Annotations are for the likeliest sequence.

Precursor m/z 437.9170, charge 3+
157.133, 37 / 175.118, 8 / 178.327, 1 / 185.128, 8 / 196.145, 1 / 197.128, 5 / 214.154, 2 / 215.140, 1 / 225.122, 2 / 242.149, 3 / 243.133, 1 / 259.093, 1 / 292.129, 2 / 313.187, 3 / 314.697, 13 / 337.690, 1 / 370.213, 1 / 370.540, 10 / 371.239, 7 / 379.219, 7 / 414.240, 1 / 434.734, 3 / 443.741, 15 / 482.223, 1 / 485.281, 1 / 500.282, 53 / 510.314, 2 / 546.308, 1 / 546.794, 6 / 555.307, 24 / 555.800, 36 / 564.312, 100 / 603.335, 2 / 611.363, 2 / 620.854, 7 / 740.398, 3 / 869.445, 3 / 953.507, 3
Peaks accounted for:
| m/z | ion |
|---|---|
| 157.133 | a2 |
| 175.118 | y1 |
| 185.128 | b2 |
| 197.128 | int PV |
| 214.154 | int LQ-CO |
| 215.140 | int LE-CO |
| 225.122 | int LE-H2O |
| 242.149 | int LQ |
| 243.133 | int LE |
| 259.093 | int EE |
| 313.187 | b3 |
| 314.697 | y5(2+) |
| 370.213 | y6-H2O(2+) |
| 371.239 | y3 |
| 379.219 | y6(2+) |
| 414.240 | y10(3+) |
| 434.734 | y7-H2O(2+) |
| 443.741 | y7(2+) |
| 500.282 | y8(2+) |
| 510.314 | y4-NH3 |
| 555.800 | y9-NH3(2+) |
| 564.312 | y9(2+) |
| 611.363 | y5-NH3 |
| 620.854 | y10(2+) |
| 740.398 | y6-NH3 |
| 869.445 | y7-NH3 |
Call: ALQLEETRPVR
Match confidence: 99%
Modified residues: none | Chemical formula: C56H98N18O18 | Precursor mass error: -1.1 ppm | Matched intensity: 86% | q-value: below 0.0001 | Specificity: one end was not made by the enzyme | Residues whose order the peaks leave open: T7-R8, P9-V10

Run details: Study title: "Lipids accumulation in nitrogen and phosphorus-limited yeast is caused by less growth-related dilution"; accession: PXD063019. The study covers Yarrowia lipolytica and Rhodotorula toruloides. Sample details: strain: IFO0880; material: cells; method: label-free data-dependent acquisition, Orbitrap Fusion Lumos. The peptides result from digestion with trypsin. Fragmentation method: HCD.